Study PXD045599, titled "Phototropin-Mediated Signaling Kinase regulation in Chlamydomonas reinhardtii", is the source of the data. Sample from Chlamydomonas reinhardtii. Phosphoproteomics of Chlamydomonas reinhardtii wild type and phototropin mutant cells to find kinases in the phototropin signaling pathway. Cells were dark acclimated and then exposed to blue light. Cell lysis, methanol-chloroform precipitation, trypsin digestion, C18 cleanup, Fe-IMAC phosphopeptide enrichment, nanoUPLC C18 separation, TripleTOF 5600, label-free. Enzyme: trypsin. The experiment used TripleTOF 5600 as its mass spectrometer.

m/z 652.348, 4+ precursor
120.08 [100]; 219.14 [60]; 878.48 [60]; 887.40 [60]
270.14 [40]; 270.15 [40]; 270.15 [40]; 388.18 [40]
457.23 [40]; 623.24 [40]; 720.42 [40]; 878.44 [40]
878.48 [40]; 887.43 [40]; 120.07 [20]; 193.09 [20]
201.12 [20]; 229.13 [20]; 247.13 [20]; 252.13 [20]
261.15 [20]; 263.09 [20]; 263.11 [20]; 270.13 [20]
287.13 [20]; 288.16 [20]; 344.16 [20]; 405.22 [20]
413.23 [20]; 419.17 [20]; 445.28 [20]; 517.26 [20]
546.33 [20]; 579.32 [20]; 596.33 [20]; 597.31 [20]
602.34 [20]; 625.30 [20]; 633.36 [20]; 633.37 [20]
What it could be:
- FVGTGYFDLVSTVITQGTSSTNALK (90%)
Bonds covered: 7 of 24; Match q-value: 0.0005; Measured neutral mass: 2605.363 Da; Order not shown by the fragments: F1-T4, G5-Y6, F7-D8, L9-Q16, G17-S19, N22-K25
Assignments:
| m/z | ion |
|---|---|
| 887.40 | b8 |
| 878.44 | y9 |
| 405.22 | b4 |
| 445.28 | y4 |
| 546.33 | y5 |
| 625.30 | b6 |
| 633.36 | y6 |